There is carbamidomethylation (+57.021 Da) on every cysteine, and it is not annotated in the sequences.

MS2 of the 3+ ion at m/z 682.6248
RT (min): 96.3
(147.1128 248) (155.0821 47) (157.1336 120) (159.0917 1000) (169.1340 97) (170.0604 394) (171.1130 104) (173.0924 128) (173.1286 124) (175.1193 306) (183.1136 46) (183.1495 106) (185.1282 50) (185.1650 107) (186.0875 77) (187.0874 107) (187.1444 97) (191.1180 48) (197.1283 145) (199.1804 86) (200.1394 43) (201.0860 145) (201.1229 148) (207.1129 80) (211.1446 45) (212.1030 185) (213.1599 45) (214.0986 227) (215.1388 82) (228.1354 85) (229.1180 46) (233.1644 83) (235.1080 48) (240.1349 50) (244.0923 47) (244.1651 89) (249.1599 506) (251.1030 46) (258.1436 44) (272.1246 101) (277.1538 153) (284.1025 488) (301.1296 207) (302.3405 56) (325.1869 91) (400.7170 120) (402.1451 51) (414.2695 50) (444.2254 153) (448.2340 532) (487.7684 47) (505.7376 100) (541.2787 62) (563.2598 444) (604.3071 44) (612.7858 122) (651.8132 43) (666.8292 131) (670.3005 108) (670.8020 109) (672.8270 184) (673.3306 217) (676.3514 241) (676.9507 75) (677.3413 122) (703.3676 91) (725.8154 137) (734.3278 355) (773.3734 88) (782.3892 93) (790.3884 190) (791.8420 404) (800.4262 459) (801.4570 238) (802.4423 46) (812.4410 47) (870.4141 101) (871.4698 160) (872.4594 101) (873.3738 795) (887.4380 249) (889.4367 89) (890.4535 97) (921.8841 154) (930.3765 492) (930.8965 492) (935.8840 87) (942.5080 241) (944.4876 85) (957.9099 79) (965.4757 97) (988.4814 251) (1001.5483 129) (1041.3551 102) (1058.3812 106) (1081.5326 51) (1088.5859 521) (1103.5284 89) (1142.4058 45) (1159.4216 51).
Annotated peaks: 175.1193 is y1 +R; 448.2340 is y4 +AMA; 563.2598 is y5 +D; 676.3514 is y6 +L; 790.3884 is y7 +N; 887.4380 is y8 +P; 444.2254 is y8^2+; 988.4814 is y9 +T; 612.7858 is y11^2+ +VD[Cation:Na]; 670.3005 is y12^2+ +D; 734.3278 is y13^2+ +Q; 791.8420 is y14^2+ +D; 873.3738 is y15^2+ +Y; 301.1296 is b2 +WN; 1058.3812 is b8; 1159.4216 is b9 +T; 870.4141 is y8-NH3; 725.8154 is y13-NH3^2+; 921.8841 is y16-NH3^2+; 284.1025 is b2-NH3; 1041.3551 is b8-NH3; 1142.4058 is b9-NH3; 676.9507 is precursor-NH3^3+; 200.1394 is int(NL-CO); 201.1229 is int(LD-CO); 212.1030 is int(PN); 228.1354 is int(NL); 229.1180 is int(LD); 244.0923 is int(DQ); 325.1869 is int(PNL); 159.0917 is imm. W; 670.8020 is y12^2+ isotope
Sequence: WNYDQDVDTPNLDAMAR with a sodium ion in place of a proton (+21.982 Da); the site is not settled (0.90)
From protein: Ectonucleotide pyrophosphatase/phosphodiesterase family member 7 (ENPP7, Q6UWV6); Protein positions: 43-59; Species: Homo sapiens

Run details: The digest was prepared with trypsin.